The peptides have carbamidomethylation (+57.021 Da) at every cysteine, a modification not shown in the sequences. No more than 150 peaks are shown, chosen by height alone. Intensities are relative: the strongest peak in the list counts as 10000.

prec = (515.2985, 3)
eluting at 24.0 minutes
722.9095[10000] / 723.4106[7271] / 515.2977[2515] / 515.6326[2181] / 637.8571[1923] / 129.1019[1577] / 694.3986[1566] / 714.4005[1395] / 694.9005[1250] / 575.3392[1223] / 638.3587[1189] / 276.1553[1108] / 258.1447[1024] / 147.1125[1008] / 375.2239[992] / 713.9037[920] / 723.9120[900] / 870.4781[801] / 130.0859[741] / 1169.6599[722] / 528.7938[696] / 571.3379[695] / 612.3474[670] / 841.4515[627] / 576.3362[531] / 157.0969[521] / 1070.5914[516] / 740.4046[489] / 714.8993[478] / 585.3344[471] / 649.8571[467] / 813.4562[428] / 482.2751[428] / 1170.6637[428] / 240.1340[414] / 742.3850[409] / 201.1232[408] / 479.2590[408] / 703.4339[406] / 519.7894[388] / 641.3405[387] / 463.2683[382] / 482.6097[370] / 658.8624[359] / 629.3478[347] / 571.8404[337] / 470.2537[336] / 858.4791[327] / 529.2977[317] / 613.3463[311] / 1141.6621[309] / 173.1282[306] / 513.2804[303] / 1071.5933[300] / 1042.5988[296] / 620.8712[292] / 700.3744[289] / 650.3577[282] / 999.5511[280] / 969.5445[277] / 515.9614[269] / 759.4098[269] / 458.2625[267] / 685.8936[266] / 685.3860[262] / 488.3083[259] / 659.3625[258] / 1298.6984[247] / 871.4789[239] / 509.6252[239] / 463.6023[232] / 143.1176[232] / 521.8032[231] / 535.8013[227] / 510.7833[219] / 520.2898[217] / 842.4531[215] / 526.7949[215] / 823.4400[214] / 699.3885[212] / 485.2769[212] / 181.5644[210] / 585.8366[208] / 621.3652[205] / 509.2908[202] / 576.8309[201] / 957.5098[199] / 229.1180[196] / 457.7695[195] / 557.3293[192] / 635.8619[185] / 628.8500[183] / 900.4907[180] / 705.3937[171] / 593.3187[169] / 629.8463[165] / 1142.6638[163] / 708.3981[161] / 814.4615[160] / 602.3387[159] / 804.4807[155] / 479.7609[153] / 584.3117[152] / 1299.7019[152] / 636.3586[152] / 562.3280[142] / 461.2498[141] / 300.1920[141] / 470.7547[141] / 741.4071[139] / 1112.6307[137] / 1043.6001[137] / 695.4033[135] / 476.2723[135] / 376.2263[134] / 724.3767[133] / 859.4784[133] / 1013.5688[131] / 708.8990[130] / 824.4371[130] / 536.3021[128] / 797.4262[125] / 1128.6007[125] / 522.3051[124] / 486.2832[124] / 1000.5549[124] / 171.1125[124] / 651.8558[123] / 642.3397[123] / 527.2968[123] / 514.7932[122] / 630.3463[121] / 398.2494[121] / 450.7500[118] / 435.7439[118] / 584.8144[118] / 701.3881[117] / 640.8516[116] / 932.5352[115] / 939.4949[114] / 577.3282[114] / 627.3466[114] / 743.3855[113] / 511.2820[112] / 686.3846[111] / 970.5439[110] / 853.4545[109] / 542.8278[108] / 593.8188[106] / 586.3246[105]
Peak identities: 147.1125 y1, 276.1553 y2, 375.2239 y3, 488.3083 y4, 575.3392 y5, 703.4339 y6, 804.4807 y7, 932.5352 y8, 602.3387 y10^2, 637.8571 y11^2, 694.3986 y12^2, 463.2683 y12^3, 722.9095 y13^2, 482.2751 y13^3, 157.0969 b2, 612.3474 b6, 740.4046 b7, 841.4515 b8, 969.5445 b9, 485.2769 b9^2, 528.7938 b10^2, 1169.6599 b11, 585.3344 b11^2, 699.3885 b13^2, 130.0859 y1-NH3, 258.1447 y2-H2O, 557.3293 y5-H2O, 457.7695 y8-H2O^2, 458.2625 y8-NH3^2, 628.8500 y11-H2O^2, 629.3478 y11-NH3^2, 685.3860 y12-H2O^2, 713.9037 y13-H2O^2, 714.4005 y13-NH3^2, 823.4400 b8-H2O, 476.2723 b9-H2O^2, 519.7894 b10-H2O^2, 129.1019 a2, 813.4562 a8, 1141.6621 a11, 509.2908 precursor-H2O^3, 509.6252 precursor-NH3^3, 515.2977 precursor^3, 143.1176 internal-GI-CO, 171.1125 internal-GI, 173.1282 internal-SI-CO, 201.1232 internal-SI, 229.1180 internal-VE, 300.1920 internal-SIV, 398.2494 internal-GIAR, 376.2263 y3 M+1, 463.6023 y12^3 M+1, 482.6097 y13^3 M+1, 515.6326 precursor^3 M+1, 520.2898 b10-H2O^2 M+1, 529.2977 b10^2 M+1, 585.8366 b11^2 M+1, 613.3463 b6 M+1, 629.8463 y11-NH3^2 M+1, 630.3463 y11-NH3^2 M+2, 638.3587 y11^2 M+1, 685.8936 y12-H2O^2 M+1, 694.9005 y12^2 M+1, 695.4033 y12^2 M+2, 714.8993 y13-NH3^2 M+1, 723.4106 y13^2 M+1, 723.9120 y13^2 M+2, 741.4071 b7 M+1, 814.4615 a8 M+1, 824.4371 b8-H2O M+1, 842.4531 b8 M+1, 970.5439 b9 M+1, 1142.6638 a11 M+1, 1170.6637 b11 M+1
Top hit: VGIARDQTKSIVEK [0.99]
Modifications: none
Calculated monoisotopic mass: 1542.8730 Da
Precursor error: +0.5 ppm
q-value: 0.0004
Protein: Reticulon-3 (RTN3, O95197)
Location: 1005-1018
Measured neutral mass: 1542.874 Da

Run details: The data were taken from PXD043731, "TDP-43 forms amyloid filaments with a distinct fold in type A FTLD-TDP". The sample under study is from Homo sapiens. Proteins were digested with chymotrypsin. Recorded with HCD fragmentation (instrument: Orbitrap Eclipse).